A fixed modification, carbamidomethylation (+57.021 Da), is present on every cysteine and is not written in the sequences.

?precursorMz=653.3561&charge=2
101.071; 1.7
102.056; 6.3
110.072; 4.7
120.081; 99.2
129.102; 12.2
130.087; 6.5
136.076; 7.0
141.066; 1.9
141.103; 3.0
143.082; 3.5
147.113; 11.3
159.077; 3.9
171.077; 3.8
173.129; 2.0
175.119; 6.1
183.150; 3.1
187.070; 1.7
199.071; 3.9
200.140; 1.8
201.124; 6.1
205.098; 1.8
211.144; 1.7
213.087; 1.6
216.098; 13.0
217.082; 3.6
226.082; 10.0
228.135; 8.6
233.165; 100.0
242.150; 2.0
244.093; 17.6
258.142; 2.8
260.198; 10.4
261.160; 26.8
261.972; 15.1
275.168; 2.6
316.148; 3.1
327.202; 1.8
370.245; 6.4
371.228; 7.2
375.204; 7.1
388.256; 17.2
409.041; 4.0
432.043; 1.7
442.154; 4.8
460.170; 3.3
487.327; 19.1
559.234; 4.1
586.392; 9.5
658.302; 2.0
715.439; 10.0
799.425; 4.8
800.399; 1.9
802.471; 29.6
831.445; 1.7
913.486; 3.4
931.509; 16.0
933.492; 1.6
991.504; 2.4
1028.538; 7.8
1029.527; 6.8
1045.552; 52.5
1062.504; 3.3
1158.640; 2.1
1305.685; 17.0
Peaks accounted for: 147.113 [y(1) +K], 260.198 [y(2) +L], 388.256 [y(3) +Q], 487.327 [y(4) +V], 586.392 [y(5) +V], 715.439 [y(6) +E], 802.471 [y(7) +S], 931.509 [y(8) +E], 1045.552 [y(9) +N], 1158.640 [y(10) +L], 261.160 [b(2) +FL], 375.204 [b(3) +N], 129.102 [y(1)-18], 130.087 [y(1)-17], 370.245 [y(3)-18], 371.228 [y(3)-17], 1028.538 [y(9)-17], 233.165 [a(2)], 199.071 [int ES-18], 200.140 [int LN-28], 216.098 [int NE-28], 217.082 [int ES], 226.082 [int NE-18], 228.135 [int LN], 242.150 [int QL], 244.093 [int NE], 316.148 [int SEV], 327.202 [int VVQ], 460.170 [int NESE], 101.071 [immonium Q], 102.056 [immonium E], 120.081 [immonium F]
Potential peptides:
1. FLNESEVVQLK, very high, 99%
Modifications: none; Molecular formula: C59H96N14O19; Matched intensity: 80%; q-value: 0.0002; Cleavage: one end was not made by the enzyme; Order not shown by the fragments: none

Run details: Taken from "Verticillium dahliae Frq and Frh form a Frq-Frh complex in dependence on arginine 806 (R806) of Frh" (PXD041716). Taxonomy: Verticillium dahliae JR2. Sample conditions: strain: JR2; material: mycelium; medium: simulated xylem medium; time: 2 days; extract: GFP pull-down eluate. Digestion of the proteins employed trypsin. The measurements were made on Q Exactive HF. Processing: isotope clusters collapsed and converted to charge 1; other peaks left as measured.